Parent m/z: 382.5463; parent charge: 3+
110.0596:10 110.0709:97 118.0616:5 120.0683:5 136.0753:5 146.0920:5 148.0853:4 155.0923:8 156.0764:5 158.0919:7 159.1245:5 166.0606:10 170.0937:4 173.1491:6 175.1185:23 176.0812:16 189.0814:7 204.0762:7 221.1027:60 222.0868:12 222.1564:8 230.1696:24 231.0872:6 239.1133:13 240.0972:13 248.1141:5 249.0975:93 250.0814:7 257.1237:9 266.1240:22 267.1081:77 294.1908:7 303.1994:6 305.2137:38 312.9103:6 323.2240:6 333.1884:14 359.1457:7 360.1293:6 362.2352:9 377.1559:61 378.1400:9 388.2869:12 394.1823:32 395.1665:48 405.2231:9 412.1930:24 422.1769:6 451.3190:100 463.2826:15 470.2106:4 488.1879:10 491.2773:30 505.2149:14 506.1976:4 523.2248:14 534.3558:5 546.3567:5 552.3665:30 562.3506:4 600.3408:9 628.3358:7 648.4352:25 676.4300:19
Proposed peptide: EHQQATK(tmtpro)
Probability correct: 99%
Mods: a TMTpro tag on K7 | Elemental formula: C42[13C]7H81N13[15N]2O16 | Calculated mass: 1144.6161 Da | Precursor mass error: +0.8 ppm | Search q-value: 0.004 | Protein: Ubiquitin carboxyl-terminal hydrolase 15 (Usp15, Q8R5H1) | Residues: 814-820 | Protein's organism: Mus musculus | Order not fixed by the main ion series: E1-H2
Annotation: immonium H at 110.0709; b3-H2O++ at 189.0814; a2 at 239.1133; b2-H2O at 249.0975; internal QQ at 257.1237; internal HQ at 266.1240; b2 at 267.1081; y3-H2O++ at 303.1994; whole tag at 305.2137; b3-H2O at 377.1559; b3-NH3 at 378.1400; internal HQQ at 394.1823; b3 at 395.1665; y1 at 451.3190; b4-H2O at 505.2149; b4-NH3 at 506.1976; b4 at 523.2248; y2-H2O at 534.3558; y2 at 552.3665

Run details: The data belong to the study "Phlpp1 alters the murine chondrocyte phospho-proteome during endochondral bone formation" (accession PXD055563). Organism: Mus musculus. The sample: material: chondrocytes; extract: total protein (unenriched); fraction: 11. The proteins were cleaved with trypsin. The instrument used was Orbitrap Fusion Lumos.